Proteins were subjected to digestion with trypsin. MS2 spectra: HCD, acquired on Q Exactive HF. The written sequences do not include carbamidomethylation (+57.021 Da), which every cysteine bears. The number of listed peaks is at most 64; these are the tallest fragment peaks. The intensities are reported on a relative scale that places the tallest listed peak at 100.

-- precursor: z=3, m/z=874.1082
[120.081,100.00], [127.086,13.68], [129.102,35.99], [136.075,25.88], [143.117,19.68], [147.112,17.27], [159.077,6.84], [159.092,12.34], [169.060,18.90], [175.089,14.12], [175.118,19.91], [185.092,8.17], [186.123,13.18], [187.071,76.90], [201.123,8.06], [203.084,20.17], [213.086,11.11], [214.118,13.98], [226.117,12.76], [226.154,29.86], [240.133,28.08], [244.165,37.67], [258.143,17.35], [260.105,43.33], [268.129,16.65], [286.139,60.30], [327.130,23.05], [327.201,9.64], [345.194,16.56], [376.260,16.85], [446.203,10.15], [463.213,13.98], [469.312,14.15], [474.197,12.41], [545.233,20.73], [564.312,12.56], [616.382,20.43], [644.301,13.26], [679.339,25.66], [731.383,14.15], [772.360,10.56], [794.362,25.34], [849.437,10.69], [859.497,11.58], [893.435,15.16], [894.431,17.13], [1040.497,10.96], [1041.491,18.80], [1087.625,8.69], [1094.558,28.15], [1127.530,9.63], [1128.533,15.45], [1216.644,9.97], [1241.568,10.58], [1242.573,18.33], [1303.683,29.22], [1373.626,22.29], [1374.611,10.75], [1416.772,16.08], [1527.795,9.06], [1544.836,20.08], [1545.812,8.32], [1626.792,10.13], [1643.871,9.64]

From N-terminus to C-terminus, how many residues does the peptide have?
It contains 23 residues.

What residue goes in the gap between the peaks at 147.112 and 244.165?
The spacing of 97.053 matches proline (P), whose residue mass is 97.053.

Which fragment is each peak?
120.081 = imm. F, 187.071 = b_2, 286.139 = b_3, 244.165 = y_2, 129.102 = y_1-H2O, 226.154 = y_2-H2O, 1303.683 = y_11, 1094.558 = y_19 2+, 327.130 = internal PDN, 545.233 = internal PDNFA, 616.382 = y_5, 1544.836 = y_13, 169.060 = b_2-H2O, 258.143 = a_3, 147.112 = y_1, 268.129 = b_3-H2O, 1416.772 = y_12, 469.312 = y_4, 644.301 = internal PDNFAV, 474.197 = internal FPDN, 859.497 = y_7, 213.086 = internal PD, 1216.644 = y_10, 1643.871 = y_14, 1527.795 = y_13-NH3, 1087.625 = y_9, 185.092 = internal PD-CO, 201.123 = internal IS, 159.077 = a_2

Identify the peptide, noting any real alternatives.
EGVFPDNFAVQISELDKDFPKPK (confident)

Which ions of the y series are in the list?
y1, y2, y4, y5, y7, y9, y10, y11, y12, y13, y14 and y19.

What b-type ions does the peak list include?
b2 and b3.

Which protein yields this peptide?
CD2-associated protein (Cd2ap, Q9JLQ0), residues 317 to 339.